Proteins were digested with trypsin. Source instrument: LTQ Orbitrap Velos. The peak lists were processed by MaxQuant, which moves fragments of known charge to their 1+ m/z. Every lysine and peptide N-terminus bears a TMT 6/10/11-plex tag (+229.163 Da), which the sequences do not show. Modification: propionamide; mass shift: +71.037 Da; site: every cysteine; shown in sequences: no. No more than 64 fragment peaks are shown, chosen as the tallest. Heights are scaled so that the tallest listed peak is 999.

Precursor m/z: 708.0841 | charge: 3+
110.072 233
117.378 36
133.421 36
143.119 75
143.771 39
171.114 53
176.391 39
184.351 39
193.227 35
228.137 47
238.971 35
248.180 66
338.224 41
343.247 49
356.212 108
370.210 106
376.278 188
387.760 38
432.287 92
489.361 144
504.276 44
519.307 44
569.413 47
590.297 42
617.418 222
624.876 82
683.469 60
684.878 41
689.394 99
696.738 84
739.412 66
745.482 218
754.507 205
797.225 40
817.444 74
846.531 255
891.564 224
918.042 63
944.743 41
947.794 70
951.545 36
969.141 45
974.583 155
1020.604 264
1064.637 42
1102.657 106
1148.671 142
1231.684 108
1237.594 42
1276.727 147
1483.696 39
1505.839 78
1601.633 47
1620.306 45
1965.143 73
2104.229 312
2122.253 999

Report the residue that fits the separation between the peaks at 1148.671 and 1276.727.
Measured gap 128.056 versus residue mass 128.059: a match to glutamine (Q).

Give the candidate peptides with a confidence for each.
#1 LLINAHEQQTQQLK, 0.99

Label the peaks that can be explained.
[(376.278, "y1"), (489.361, "y2"), (617.418, "y3"), (745.482, "y4"), (846.531, "y5"), (974.583, "y6"), (1102.657, "y7"), (1231.684, "y8"), (684.878, "y9^2+"), (683.469, "b4"), (754.507, "b5"), (891.564, "b6"), (1020.604, "b7"), (1148.671, "b8"), (1276.727, "b9"), (689.394, "b10^2+"), (1505.839, "b11"), (817.444, "b12^2+"), (2122.253, "parent"), (228.137, "internal IN"), (370.210, "internal QQL"), (110.072, "H immonium")]

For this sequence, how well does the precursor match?
The m/z calculates to 708.0843, so the error is -0.3 ppm.

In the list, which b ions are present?
b4, b5, b6, b7, b8, b9, b10, b11 and b12.